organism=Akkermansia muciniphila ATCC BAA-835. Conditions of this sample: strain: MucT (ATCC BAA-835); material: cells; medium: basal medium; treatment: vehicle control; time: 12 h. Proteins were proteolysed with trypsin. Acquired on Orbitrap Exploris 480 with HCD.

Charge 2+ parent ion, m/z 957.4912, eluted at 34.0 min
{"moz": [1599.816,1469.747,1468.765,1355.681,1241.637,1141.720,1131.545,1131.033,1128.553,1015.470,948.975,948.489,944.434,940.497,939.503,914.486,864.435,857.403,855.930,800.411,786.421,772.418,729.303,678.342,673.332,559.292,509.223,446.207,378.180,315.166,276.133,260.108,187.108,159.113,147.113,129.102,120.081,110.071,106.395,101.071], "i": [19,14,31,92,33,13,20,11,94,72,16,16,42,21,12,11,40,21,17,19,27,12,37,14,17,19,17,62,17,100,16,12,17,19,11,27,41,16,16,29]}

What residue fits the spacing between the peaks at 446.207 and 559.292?
With a residue mass of 113.084, leucine or isoleucine (L/I) matches the gap of 113.085.

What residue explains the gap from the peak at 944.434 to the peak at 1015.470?
A residue mass of 71.037, that of alanine (A), matches the observed gap of 71.036.

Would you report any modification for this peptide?
Nope.

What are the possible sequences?
- SVQMINILASKGYMGCAK (confidence 99%)

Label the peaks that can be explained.
101.071 -> immonium Q, 129.102 -> y1-H2O+, 147.113 -> y1+, 159.113 -> a2+, 187.108 -> b2+, 260.108 -> int QM, 315.166 -> b3+, 378.180 -> y4+, 446.207 -> b4+, 509.223 -> y5+, 559.292 -> b5+, 673.332 -> b6+, 678.342 -> y13++, 729.303 -> y7+, 786.421 -> b7+, 800.411 -> y15++, 855.930 -> y16-NH3++, 857.403 -> y8+, 864.435 -> y16++, 944.434 -> y9+, 948.489 -> precursor-H2O++, 948.975 -> precursor-NH3++, 1015.470 -> y10+, 1128.553 -> y11+, 1241.637 -> y12+, 1355.681 -> y13+, 1468.765 -> y14+, 1599.816 -> y15+